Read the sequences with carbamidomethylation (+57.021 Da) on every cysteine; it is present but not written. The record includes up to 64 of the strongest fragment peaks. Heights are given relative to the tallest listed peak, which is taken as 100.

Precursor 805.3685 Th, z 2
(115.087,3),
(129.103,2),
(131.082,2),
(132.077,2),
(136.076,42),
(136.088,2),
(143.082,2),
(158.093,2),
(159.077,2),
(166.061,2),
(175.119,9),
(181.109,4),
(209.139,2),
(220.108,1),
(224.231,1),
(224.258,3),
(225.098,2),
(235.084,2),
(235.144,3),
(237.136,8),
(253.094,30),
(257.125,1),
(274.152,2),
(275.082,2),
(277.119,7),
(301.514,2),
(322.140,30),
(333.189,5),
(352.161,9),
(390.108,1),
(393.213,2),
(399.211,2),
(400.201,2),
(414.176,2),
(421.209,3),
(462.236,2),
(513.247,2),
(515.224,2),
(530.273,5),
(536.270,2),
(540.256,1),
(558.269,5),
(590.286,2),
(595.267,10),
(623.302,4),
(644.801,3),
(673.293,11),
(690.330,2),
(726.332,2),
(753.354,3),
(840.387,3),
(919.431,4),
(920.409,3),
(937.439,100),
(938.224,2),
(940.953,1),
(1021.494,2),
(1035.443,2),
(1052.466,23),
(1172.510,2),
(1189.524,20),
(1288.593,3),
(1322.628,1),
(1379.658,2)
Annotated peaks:
131.082	a2
136.076	immonium Y
158.093	y1-NH3
159.077	b2
175.119	y1
209.139	int(VH-CO)
225.098	int(HD-CO)
237.136	int(VH)
253.094	int(HD)
322.140	b3
333.189	y3
352.161	int(VHD)
393.213	a4
400.201	int(YVH)
421.209	b4
462.236	y4
515.224	int(YVHD)
530.273	a5
540.256	b5-H2O
558.269	b5
590.286	y5
595.267	y10++
644.801	y11++
673.293	b6
726.332	y12++
753.354	y6
840.387	y7
919.431	y8-H2O
920.409	y8-NH3
937.439	y8
1035.443	y9-NH3
1052.466	y9
1172.510	y10-NH3
1189.524	y10
1288.593	y11
Proposed peptide: SAYVHDPSYQESAR
Assignment confidence: firm
Modifications: none
Theoretical neutral mass: 1608.7168 Da
Error: +3.5 ppm
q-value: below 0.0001
Precursor neutral mass: 1608.722 Da
Order not fixed by the main ion series: S1-A2, S12-A13

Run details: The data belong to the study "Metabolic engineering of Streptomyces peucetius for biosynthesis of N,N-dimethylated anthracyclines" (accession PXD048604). In terms of species, the sample is from Streptomyces peucetius subsp. caesius. Digestion protease: trypsin. MS/MS on Q Exactive HF, fragmentation by HCD.